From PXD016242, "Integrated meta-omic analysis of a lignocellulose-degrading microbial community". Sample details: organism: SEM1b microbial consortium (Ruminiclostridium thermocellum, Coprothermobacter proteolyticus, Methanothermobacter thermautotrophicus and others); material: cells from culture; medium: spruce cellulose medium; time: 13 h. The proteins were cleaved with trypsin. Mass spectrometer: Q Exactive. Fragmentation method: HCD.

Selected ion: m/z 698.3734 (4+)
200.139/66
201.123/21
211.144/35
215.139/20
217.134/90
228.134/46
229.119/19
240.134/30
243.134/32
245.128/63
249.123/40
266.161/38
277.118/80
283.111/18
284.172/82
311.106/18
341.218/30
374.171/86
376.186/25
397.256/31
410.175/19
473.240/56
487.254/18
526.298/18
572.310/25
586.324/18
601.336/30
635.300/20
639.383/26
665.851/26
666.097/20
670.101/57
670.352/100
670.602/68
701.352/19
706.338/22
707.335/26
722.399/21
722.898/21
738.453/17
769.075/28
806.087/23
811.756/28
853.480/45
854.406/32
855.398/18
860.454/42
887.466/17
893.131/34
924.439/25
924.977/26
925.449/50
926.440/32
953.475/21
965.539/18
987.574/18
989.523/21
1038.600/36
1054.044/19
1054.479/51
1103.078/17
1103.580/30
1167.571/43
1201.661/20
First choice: LPFEVVEKEFELEYGKDVLQ(deam)IHK
Estimated confidence: almost certain
Modified residues: deamidation on Q20; Chemical formula: C131H200N28O39; Monoisotopic mass: 2789.4527 Da; Precursor mass error: +4.2 ppm; Matched intensity: 50%; Bonds covered: 17 of 22; Precursor neutral mass: 2789.464 Da
Ion assignments:
  284.172 y2
  397.256 y3
  526.298 y4
  639.383 y5
  738.453 y6
  853.480 y7
  1038.600 y9
  1201.661 y10
  601.336 y10 2+
  665.851 y11 2+
  722.399 y12 2+
  860.454 y14 2+
  924.977 y15 2+
  1103.078 y18 2+
  811.756 y20 3+
  893.131 y22 3+
  670.101 y22 4+
  211.144 b2
  487.254 b4
  586.324 b5
  266.161 y2-H2O
  374.171 int PFE
  376.186 int FEV
  473.240 int PFEV
  572.310 int PFEVV
  701.352 int PFEVVE
  670.352 y22 4+ iso1
  670.602 y22 4+ iso2
  722.898 y12 2+ iso1
  1103.580 y18 2+ iso1